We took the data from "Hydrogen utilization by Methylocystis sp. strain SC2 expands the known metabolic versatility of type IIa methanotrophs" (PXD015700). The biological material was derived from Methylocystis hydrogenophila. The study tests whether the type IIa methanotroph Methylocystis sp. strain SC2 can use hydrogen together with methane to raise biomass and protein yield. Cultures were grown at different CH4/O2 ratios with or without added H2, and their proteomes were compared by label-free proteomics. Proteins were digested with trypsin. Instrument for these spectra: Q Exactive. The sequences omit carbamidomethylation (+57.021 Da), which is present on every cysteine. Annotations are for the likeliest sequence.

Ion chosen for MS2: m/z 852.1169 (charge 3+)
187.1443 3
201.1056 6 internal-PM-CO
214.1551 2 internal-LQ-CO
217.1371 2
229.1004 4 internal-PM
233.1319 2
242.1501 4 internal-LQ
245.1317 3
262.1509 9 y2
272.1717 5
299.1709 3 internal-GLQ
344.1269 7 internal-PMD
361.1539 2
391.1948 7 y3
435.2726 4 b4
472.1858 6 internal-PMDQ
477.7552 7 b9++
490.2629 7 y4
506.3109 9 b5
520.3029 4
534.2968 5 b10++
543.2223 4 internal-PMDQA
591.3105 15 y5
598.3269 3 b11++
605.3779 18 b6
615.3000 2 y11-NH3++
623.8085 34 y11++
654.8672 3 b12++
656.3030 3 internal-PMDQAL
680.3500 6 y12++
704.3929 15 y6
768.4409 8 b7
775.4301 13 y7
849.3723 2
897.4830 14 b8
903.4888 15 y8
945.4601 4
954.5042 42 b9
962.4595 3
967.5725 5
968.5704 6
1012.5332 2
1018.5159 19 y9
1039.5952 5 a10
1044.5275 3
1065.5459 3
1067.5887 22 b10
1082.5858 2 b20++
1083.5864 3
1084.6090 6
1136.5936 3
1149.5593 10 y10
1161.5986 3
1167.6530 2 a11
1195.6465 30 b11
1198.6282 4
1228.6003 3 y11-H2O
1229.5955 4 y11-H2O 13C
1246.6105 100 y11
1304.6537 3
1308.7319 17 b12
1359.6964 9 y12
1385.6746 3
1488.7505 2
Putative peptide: AILHAVYEGLQLPMDQALTVESR
Est. probability: 99%
Lower-ranked matches: none found
Bond coverage: 18 of 22; Measured neutral mass: 2553.329 Da; Residues whose order the peaks leave open: A1-H4, S22-R23